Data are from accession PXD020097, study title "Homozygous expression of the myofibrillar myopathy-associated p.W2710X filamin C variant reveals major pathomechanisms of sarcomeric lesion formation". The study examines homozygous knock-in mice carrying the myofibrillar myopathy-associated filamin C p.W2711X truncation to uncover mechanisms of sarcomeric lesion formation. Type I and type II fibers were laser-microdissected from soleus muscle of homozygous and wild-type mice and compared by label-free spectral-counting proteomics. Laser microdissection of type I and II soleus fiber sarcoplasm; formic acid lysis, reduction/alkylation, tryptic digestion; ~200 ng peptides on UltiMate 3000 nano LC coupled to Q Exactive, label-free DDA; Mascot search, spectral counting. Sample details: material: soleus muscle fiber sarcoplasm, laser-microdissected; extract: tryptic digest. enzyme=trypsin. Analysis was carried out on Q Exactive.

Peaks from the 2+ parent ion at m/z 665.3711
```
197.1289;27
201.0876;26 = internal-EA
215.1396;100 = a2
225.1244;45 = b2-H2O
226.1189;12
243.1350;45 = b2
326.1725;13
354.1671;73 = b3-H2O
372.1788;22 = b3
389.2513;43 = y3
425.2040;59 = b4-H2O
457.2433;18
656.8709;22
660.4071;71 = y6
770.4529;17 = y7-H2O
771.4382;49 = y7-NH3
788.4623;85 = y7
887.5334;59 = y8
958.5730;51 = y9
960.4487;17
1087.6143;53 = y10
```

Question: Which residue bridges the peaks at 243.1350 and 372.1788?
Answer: A gap of 129.0438 fits glutamate (E), residue mass 129.0426.

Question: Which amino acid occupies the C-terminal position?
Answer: K (lysine).

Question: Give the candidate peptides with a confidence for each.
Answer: {"ELEAVQSAINKK": "99%"}

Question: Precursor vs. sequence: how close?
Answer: The expected m/z is 665.3723, making the error -1.8 ppm.

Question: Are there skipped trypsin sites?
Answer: 1 in total, after K11.

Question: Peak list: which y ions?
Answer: y3, y6, y7, y8, y9 and y10.